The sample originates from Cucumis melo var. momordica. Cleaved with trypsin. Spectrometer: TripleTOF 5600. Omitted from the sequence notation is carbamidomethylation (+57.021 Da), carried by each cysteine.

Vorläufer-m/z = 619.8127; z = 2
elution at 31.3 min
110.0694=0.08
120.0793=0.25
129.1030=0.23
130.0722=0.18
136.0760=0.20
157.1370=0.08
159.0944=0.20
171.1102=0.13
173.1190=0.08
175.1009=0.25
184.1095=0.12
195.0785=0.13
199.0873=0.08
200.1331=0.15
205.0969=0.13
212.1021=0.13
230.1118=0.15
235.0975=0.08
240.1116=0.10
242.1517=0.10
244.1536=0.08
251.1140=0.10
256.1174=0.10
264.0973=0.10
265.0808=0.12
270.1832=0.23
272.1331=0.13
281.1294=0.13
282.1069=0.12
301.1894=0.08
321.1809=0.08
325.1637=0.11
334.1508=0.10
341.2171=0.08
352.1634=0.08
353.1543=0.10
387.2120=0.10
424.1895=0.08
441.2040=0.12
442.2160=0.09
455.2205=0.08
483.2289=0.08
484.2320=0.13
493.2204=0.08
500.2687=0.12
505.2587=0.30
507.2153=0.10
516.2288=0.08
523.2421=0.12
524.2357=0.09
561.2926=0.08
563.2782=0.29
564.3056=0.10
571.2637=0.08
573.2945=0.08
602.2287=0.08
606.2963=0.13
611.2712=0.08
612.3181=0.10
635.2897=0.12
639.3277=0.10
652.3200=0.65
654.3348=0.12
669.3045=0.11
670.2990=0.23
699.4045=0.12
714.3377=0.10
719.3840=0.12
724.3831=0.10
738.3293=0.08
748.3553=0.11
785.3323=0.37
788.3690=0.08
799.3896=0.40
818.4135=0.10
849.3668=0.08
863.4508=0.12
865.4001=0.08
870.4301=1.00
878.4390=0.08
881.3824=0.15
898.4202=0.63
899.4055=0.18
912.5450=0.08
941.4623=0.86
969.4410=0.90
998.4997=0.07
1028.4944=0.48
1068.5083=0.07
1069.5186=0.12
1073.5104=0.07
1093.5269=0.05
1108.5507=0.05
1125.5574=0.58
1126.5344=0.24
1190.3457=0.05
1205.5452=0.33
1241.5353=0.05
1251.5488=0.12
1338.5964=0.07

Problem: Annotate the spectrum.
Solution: 321.1809: y3 +SSK | 523.2421: y5 +SD | 670.2990: y6 +F | 785.3323: y7 +D | 898.4202: y8 +L | 969.4410: y9 +A | 1068.5083: y10 +V | 1125.5574: y11 +G | 563.2782: y11 2+ | 171.1102: b2 +IG | 270.1832: b3 +V | 341.2171: b4 +A | 129.1030: y1-H2O | 881.3824: y8-NH3 | 441.2040: y8-NH3 2+ | 120.0793: Imm-F

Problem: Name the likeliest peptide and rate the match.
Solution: IGVALDFSDSSK
Match confidence: 0.90

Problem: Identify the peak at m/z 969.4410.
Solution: At m/z 969.4410 the ion is y9, which denotes the last 9 residues (ALDFSDSSK), charge 1+.

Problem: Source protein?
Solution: Universal stress protein PHOS32-like (E5676_scaffold352G001270, A0A5A7TSD0), residues 7 to 18.

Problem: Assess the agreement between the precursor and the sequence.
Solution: Error in ppm: -6.6 (calculated m/z 619.8168).

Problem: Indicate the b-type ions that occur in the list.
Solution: b2, b3 and b4.